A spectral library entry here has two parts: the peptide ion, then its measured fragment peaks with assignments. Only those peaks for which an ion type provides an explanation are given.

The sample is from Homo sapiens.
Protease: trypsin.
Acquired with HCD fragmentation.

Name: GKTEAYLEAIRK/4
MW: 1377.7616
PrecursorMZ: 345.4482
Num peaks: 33
129.1026 19 y1-H2O
130.0866 4 y1-NH3
136.0759 100 immonium Y
147.1132 4 y1
169.0974 2 b2-NH3
186.1238 11 b2
201.0876 1 internal-EA
203.1026 2 internal-TE-CO
207.1133 6 internal-AY-CO
215.1393 22 internal-LE-CO
231.0976 4 internal-TE
235.1073 1 internal-AY
243.1344 9 internal-LE
249.1600 27 internal-YL-CO
269.1597 3 b3-H2O
277.1549 4 internal-YL
284.1247 1 internal-TEA-H2O
286.1879 3 y2-NH3
287.1703 2 b3
302.1351 3 internal-TEA
303.2148 6 y2
314.1706 1 internal-LEA
341.2301 1 internal-AIR
398.2034 5 b4-H2O
416.2141 4 b4
416.2981 6 y3
469.2399 5 b5-H2O
470.2740 6 internal-EAIR
487.2543 4 b5
487.3353 38 y4
598.3688 4 y5-H2O
616.3784 31 y5
729.4616 6 y6
Match probability: 0.99

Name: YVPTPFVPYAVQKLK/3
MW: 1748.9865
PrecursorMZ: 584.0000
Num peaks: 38
120.0811 6 immonium F
129.1026 6 y1-H2O
136.0760 75 immonium Y
147.1131 5 y1
171.1131 22 internal-AV
181.0974 4 internal-PT-H2O
199.1081 20 internal-PT
233.1290 4 internal-PY-CO
235.1445 87 a2
245.1288 61 b2-H2O
260.1968 3 y2
261.1238 3 internal-PY
263.1393 16 b2
332.1607 4 internal-PYA
344.1974 37 internal-PFV
388.2927 4 y3
443.2304 11 b4-H2O
445.2440 4 internal-TPFV
473.7902 16 y8^2+
499.3281 3 y4-NH3
516.3523 7 y4
523.3256 7 y9^2+
542.2982 13 internal-PTPFV
559.2884 4 internal-PYAVQ
615.4210 8 y5
645.3856 34 y11^2+
675.3519 3 internal-PFVPYA
686.4573 12 y6
687.3819 4 internal-PYAVQK
695.9102 3 y12^2+
696.4088 4 y12^2+ isotope
744.4380 3 y13^2+
744.9371 5 y13^2+ isotope
849.5203 8 y7
946.5728 100 y8
1045.6404 12 y9
1192.7102 4 y10
1289.7627 12 y11
Match probability: 0.90

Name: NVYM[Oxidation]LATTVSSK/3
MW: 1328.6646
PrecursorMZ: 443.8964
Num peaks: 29
129.1028 19 y1-H2O
130.0867 10 y1-NH3
136.0762 36 immonium Y
147.1132 14 y1
175.1078 7 internal-TT-CO
185.0924 7 internal-TT-H2O
186.1243 92 a2
203.1032 10 internal-TT
214.1191 26 b2
216.1347 6 y2-H2O
234.1456 25 y2
303.1687 8 y3-H2O
311.1064 43 internal-YM[Oxidation]
321.1775 73 y3
359.1710 7 b3-H2O
377.1829 25 b3
420.2468 34 y4
424.1906 14 internal-YM[Oxidation]L
521.2953 39 y5
524.2189 49 b4
573.3044 6 b5-CH4SO
604.3329 10 y6-H2O
609.3071 11 a5
622.3420 100 y6
637.3030 21 b5
675.3706 25 y7-H2O
693.3779 26 y7
788.4536 35 y8-H2O
806.4655 18 y8
Match probability: 0.99

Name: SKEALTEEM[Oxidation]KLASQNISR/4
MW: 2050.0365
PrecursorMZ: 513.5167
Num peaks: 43
175.1190 4 y1
188.1217 4 y3^2+
216.1351 11 b2
231.0978 8 internal-TE
262.1513 84 y2
300.1688 5 y5-H2O^2+
315.6777 9 b6^2+
352.6883 5 y6^2+
371.1942 14 b7-H2O^2+
375.2359 42 y3
416.2130 17 b4
472.2536 10 y4-NH3
478.9160 4 b13^3+
489.2792 100 y4
509.0155 10 precursor-H2O^4+
509.2589 24 precursor-NH3^4+
529.2985 39 b5
582.3126 20 y10^2+
612.3367 9 b6-H2O
617.3388 7 y5
629.8177 12 b11-H2O^2+
630.3443 16 b6
637.8323 13 y11-H2O^2+
638.3268 16 y11-NH3^2+
638.8281 24 b11^2+
646.8353 28 y11^2+
674.3426 35 b12^2+
687.3434 7 y6-NH3
702.3445 5 y12-H2O^2+
702.8491 21 y12-NH3^2+
704.3638 12 y6
708.8578 20 b13-H2O^2+
711.3582 26 y12^2+
717.8637 23 b13^2+
758.3787 7 y7-NH3
759.3884 12 b7
761.8821 14 y13^2+
772.8907 8 b14-H2O^2+
773.3774 8 b14-NH3^2+
781.8917 15 b14^2+
829.9072 5 b15-H2O^2+
830.4072 8 b15-NH3^2+
838.9158 31 b15^2+
Match probability: 0.99